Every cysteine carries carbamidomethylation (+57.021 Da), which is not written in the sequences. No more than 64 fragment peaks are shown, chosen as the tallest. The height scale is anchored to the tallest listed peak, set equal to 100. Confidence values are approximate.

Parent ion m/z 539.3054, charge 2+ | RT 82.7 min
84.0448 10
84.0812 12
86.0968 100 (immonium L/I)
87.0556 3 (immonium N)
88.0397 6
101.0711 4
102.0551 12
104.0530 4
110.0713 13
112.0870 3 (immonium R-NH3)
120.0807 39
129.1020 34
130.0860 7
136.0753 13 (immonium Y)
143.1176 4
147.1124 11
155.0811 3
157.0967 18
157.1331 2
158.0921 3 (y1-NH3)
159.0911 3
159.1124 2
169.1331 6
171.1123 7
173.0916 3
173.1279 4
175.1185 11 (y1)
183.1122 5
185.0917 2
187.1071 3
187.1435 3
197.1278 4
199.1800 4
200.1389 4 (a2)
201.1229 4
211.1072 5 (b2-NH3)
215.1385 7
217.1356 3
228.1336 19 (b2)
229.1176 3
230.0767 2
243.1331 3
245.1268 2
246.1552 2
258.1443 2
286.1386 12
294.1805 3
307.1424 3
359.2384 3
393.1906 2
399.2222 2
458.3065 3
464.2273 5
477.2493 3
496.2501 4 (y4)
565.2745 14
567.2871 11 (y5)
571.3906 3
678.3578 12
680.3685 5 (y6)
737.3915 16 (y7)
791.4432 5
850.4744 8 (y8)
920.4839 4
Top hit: LNLGLATYGR, firm, 99%
Mods: none; Formula: C48H80N14O14; Precursor error: -1.5 ppm; Backbone bonds with an ion: 6 of 9; Neutral mass: 1076.596 Da

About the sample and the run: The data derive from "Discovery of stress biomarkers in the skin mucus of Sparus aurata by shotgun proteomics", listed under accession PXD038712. The specimen is from Sparus aurata. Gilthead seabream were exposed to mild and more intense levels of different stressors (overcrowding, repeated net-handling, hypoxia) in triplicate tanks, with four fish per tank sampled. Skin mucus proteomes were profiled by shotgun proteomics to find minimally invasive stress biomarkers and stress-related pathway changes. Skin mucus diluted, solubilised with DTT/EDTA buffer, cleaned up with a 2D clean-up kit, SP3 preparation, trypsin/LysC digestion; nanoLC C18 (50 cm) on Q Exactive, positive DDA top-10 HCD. The sample: material: skin mucus; treatment: hypoxia. Proteolysis was carried out with trypsin. The instrument in this experiment was Q Exactive.